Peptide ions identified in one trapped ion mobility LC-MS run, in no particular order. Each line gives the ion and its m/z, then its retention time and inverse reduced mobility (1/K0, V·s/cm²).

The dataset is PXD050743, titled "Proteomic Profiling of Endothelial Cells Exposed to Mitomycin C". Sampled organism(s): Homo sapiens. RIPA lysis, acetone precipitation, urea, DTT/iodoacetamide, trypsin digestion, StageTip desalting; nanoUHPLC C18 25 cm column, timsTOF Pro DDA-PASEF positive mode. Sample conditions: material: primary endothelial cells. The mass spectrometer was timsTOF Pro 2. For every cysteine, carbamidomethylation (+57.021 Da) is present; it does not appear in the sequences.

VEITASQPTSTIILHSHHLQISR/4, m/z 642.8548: 31.0 min, 1/K0 0.894
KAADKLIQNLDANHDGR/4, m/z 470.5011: 14.8 min, 1/K0 0.771
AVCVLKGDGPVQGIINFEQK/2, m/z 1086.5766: 45.2 min, 1/K0 1.224
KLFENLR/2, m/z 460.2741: 17.3 min, 1/K0 0.800
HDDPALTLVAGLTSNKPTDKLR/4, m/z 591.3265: 41.5 min, 1/K0 0.872
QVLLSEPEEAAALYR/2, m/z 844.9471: 41.0 min, 1/K0 1.074
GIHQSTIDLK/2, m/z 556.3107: 13.4 min, 1/K0 0.900
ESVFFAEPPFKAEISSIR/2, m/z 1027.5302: 52.4 min, 1/K0 1.182
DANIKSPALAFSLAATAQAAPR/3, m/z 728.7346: 48.0 min, 1/K0 1.051
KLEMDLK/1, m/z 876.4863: 10.6 min, 1/K0 1.083
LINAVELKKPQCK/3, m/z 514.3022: 15.6 min, 1/K0 0.818
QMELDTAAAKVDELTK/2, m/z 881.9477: 34.0 min, 1/K0 1.138
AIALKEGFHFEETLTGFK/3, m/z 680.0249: 46.1 min, 1/K0 0.889
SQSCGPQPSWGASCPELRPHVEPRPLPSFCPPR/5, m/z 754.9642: 38.3 min, 1/K0 1.036